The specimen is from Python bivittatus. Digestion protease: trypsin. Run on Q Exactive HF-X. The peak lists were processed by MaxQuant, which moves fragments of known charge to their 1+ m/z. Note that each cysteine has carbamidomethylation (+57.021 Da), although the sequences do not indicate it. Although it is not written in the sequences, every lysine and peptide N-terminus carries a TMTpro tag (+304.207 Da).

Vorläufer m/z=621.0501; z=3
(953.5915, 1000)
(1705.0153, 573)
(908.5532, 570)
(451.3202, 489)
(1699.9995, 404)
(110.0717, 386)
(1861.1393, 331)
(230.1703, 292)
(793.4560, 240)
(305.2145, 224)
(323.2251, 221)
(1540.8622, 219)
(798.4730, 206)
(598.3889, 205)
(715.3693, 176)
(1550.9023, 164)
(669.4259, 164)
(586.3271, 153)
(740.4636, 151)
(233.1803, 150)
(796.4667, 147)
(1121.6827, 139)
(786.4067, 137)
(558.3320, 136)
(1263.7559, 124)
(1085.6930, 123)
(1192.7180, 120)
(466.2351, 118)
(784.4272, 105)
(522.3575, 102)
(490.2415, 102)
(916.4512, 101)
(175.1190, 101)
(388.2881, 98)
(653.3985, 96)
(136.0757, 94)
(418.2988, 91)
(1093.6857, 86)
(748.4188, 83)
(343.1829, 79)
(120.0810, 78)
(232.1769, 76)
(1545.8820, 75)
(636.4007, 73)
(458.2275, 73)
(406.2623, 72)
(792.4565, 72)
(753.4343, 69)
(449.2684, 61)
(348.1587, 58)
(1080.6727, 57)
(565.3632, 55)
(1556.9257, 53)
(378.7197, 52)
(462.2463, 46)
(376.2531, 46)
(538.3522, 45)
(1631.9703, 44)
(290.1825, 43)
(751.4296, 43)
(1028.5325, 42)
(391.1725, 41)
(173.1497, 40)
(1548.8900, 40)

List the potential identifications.
TKDPAAAFK
Conf.: confident

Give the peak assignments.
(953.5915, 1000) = b3
(1705.0153, 573) = unassigned
(908.5532, 570) = y6
(451.3202, 489) = y1
(1699.9995, 404) = unassigned
(110.0717, 386) = unassigned
(1861.1393, 331) = p
(230.1703, 292) = unassigned
(793.4560, 240) = unassigned
(305.2145, 224) = intact tag
(323.2251, 221) = unassigned
(1540.8622, 219) = unassigned
(798.4730, 206) = unassigned
(598.3889, 205) = y2
(715.3693, 176) = unassigned
(1550.9023, 164) = unassigned
(669.4259, 164) = y3
(586.3271, 153) = unassigned
(740.4636, 151) = y4
(233.1803, 150) = unassigned
(796.4667, 147) = unassigned
(1121.6827, 139) = b5
(786.4067, 137) = unassigned
(558.3320, 136) = unassigned
(1263.7559, 124) = b7
(1085.6930, 123) = unassigned
(1192.7180, 120) = b6
(466.2351, 118) = unassigned
(784.4272, 105) = unassigned
(522.3575, 102) = unassigned
(490.2415, 102) = unassigned
(916.4512, 101) = unassigned
(175.1190, 101) = unassigned
(388.2881, 98) = unassigned
(653.3985, 96) = unassigned
(136.0757, 94) = unassigned
(418.2988, 91) = unassigned
(1093.6857, 86) = a5
(748.4188, 83) = unassigned
(343.1829, 79) = unassigned
(120.0810, 78) = imm. F
(232.1769, 76) = unassigned
(1545.8820, 75) = unassigned
(636.4007, 73) = unassigned
(458.2275, 73) = unassigned
(406.2623, 72) = b1
(792.4565, 72) = unassigned
(753.4343, 69) = unassigned
(449.2684, 61) = unassigned
(348.1587, 58) = unassigned
(1080.6727, 57) = unassigned
(565.3632, 55) = unassigned
(1556.9257, 53) = unassigned
(378.7197, 52) = unassigned
(462.2463, 46) = unassigned
(376.2531, 46) = unassigned
(538.3522, 45) = unassigned
(1631.9703, 44) = unassigned
(290.1825, 43) = unassigned
(751.4296, 43) = unassigned
(1028.5325, 42) = unassigned
(391.1725, 41) = unassigned
(173.1497, 40) = unassigned
(1548.8900, 40) = unassigned

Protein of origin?
Pseudouridylate synthase 7 homolog (PUS7, A0A9F2N4F5), residues 419 to 427.

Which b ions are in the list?
b1, b3, b5, b6 and b7.

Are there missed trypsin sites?
The sequence shows 1: after K2.

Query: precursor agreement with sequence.
The error is -0.3 ppm, given a calculated m/z of 621.0503.